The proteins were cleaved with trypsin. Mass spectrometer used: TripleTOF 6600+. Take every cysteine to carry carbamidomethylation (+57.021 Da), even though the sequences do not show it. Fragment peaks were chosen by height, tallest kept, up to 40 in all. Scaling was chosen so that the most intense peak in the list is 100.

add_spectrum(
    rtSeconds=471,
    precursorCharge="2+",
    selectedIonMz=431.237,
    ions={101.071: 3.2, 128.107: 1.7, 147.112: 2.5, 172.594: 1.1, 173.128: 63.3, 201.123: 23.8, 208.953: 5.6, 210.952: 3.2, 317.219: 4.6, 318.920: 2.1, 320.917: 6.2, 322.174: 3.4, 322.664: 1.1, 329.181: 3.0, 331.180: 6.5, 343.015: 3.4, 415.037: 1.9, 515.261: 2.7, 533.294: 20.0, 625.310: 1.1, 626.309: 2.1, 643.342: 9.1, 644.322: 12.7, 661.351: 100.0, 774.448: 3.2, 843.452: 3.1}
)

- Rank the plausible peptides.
  SIQTDGIK 0.98

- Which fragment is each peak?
  imm. Q 101.07, y1 147.11, a2 173.13, b2 201.12, y3 317.22, y6-H2O^2 322.17, y6-NH3^2 322.66, b3 329.18, y6^2 331.18, y5 533.29, y6-H2O 643.34, y6-NH3 644.32, y6 661.35

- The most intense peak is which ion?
  mz=661.351; ion=y6; description=the last 6 residues (QTDGIK), charge 1+